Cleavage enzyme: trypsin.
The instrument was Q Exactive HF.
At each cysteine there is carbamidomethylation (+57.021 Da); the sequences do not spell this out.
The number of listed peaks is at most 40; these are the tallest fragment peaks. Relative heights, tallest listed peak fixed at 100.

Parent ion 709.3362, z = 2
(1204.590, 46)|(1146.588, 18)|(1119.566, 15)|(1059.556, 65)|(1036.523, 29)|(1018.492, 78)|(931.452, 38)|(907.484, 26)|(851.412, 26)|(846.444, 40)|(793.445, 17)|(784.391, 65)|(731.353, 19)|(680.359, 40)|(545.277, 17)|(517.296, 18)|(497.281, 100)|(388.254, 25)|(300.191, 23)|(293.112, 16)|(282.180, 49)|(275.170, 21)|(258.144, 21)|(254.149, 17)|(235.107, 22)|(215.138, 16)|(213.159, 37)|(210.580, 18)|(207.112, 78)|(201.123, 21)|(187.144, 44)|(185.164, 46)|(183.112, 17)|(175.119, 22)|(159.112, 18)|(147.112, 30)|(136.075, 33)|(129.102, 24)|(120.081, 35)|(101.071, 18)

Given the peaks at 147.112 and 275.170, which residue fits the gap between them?
Measured gap 128.058 versus residue mass 128.059: a match to glutamine (Q).

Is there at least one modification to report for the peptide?
Yes: oxidation on M3.

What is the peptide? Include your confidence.
SFM(ox)ENIYELQK
Assignment confidence: 99%

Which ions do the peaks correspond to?
207.112 [a2+], 680.359 [y5+], 120.081 [immonium F], 136.075 [immonium Y], 147.112 [y1+], 1036.523 [y8+], 907.484 [y7+], 388.254 [y3+], 129.102 [y1-H2O+], 235.107 [b2+], 275.170 [y2+], 258.144 [y2-NH3+], 517.296 [y4+], 101.071 [immonium Q], 793.445 [y6+], 1119.566 [y9-CH4SO+]